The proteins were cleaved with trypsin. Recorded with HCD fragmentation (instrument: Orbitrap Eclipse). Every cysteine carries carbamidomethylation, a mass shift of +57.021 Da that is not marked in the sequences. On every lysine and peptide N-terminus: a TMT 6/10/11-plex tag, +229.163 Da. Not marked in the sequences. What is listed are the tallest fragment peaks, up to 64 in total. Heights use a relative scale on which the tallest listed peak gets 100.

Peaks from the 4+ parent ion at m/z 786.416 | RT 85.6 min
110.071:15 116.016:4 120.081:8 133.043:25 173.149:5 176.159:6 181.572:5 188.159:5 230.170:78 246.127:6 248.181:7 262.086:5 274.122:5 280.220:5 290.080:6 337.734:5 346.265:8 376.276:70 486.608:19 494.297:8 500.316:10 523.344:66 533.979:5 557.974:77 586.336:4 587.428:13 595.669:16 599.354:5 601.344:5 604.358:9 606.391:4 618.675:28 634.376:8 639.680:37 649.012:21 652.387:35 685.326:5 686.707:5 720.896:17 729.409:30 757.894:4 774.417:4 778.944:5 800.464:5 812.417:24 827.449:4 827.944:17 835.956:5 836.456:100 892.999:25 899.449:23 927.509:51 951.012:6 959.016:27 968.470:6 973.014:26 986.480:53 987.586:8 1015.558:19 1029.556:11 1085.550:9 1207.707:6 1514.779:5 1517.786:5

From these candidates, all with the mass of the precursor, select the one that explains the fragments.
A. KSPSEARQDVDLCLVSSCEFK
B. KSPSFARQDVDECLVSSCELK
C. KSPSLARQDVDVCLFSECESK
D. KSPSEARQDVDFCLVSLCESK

A
Matched b and y ion counts: 22 for A, 3 for B, 4 for C and 10 for D.

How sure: 99%
Labelled peaks:
376.276  y1 +K
523.344  y2 +F
652.387  y3 +E
812.417  y4 +C
899.449  y5 +S
986.480  y6 +S
1085.550  y7 +V
587.428  b1 +K
337.734  b2²⁺ +S
987.586  b5 +PSE
494.297  b5²⁺
729.409  b9²⁺
486.608  b9³⁺
778.944  b10²⁺ +V
836.456  b11²⁺ +D
557.974  b11³⁺
892.999  b12²⁺ +L
595.669  b12³⁺
973.014  b13²⁺ +C
649.012  b13³⁺
1029.556  b14²⁺ +L
686.707  b14³⁺
634.376  y3-H2O
968.470  y6-H2O
599.354  b7-NH3²⁺
720.896  b9-NH3²⁺
827.449  b11-H2O²⁺
827.944  b11-NH3²⁺
246.127  int(LC-CO)
262.086  int(CE-CO)
274.122  int(LC)
290.080  int(CE)
120.081  immonium F
133.043  immonium C(cam)
230.170  intact tag